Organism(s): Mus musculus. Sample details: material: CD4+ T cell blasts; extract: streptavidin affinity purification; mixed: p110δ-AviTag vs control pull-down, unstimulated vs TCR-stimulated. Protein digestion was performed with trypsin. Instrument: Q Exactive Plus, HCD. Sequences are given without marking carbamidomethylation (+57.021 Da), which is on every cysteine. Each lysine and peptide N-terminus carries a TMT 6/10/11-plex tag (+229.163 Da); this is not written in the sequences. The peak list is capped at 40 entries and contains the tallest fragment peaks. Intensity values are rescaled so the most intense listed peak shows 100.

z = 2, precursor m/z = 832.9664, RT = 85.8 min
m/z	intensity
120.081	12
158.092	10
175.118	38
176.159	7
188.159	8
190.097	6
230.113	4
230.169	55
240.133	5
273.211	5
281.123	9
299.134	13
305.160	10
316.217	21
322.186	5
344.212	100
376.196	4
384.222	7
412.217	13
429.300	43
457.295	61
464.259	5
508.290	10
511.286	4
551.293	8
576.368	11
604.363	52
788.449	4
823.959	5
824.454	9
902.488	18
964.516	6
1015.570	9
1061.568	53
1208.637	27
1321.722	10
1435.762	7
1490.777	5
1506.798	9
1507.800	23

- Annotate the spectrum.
  Imm-F = 120.081, y1-NH3 = 158.092, y1 = 175.118, internal SAA = 230.113, cleaved tag = 230.169, internal PSN-H2O = 281.123, internal PSN = 299.134, y2-NH3 = 305.160, a1 = 316.217, y2 = 322.186, b1 = 344.212, y3-NH3 = 376.196, internal PSNL = 412.217, a2 = 429.300, b2 = 457.295, y4 = 464.259, internal PSNLV = 511.286, y5 = 551.293, a3 = 576.368, b3 = 604.363, b5 = 788.449, p-H2O++ = 823.959, p-NH3++ = 824.454, b6 = 902.488, y9 = 964.516, b7 = 1015.570, y10 = 1061.568, y11 = 1208.637, y12 = 1321.722

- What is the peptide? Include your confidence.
  NIFPSNLVSAAFR
Estimated confidence: confident, 99%

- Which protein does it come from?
  Neutral amino acid transporter B(0) (Slc1a5, P51912), residues 191 to 203.

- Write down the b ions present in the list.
  b1, b2, b3, b5, b6 and b7.

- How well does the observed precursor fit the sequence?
  The calculated m/z equals 832.9697; accordingly, the error equals -4.0 ppm.

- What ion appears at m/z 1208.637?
  m/z 1208.637 = y11; the last 11 residues (FPSNLVSAAFR), charge 1+.